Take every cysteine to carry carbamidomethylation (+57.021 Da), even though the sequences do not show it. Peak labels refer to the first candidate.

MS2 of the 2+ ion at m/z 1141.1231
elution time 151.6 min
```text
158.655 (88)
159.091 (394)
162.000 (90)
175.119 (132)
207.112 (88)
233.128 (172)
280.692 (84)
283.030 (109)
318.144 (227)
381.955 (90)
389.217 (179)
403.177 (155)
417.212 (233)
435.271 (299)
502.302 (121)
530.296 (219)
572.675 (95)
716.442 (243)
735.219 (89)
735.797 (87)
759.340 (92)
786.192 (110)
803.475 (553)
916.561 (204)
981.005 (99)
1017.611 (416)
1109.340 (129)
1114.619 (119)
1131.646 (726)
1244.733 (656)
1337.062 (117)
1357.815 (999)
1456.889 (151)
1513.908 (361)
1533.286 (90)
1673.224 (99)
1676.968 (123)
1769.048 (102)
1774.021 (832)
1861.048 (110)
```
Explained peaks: 175.12: y1 +R, 435.27: y3 +FL, 716.44: y6 +PAI, 803.48: y7 +S, 916.56: y8 +I, 1017.61: y9 +T, 1131.65: y10 +N, 1244.73: y11 +L, 1357.82: y12 +L, 1456.89: y13 +V, 1513.91: y14 +G, 1676.97: y15 +Y, 1774.02: y16 +P, 1861.05: y17 +S, 1114.62: y10-NH3, 403.18: b3-H2O, 207.11: a2, 318.14: internal-PYG, 417.21: internal-PYGV, 530.30: internal-PYGVL, 159.09: imm(W)
Best candidate: FSWSPYGVLLNTISPAIFLR
Certainty: very high
Modified residues: none
Formula: C111H165N25O27
Monoisotopic mass: 2280.2307 Da
Precursor mass error: +0.4 ppm
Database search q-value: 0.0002
Species: Sparus aurata
Order not shown by the fragments: F1-W3, P15-I17, F18-L19

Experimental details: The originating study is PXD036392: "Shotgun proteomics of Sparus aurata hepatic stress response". Material from Sparus aurata was analysed. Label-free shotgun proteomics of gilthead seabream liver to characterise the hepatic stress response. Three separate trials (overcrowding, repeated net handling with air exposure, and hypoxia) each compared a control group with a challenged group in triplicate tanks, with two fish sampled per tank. The enzyme used for digestion was trypsin. Spectrometer: Q Exactive.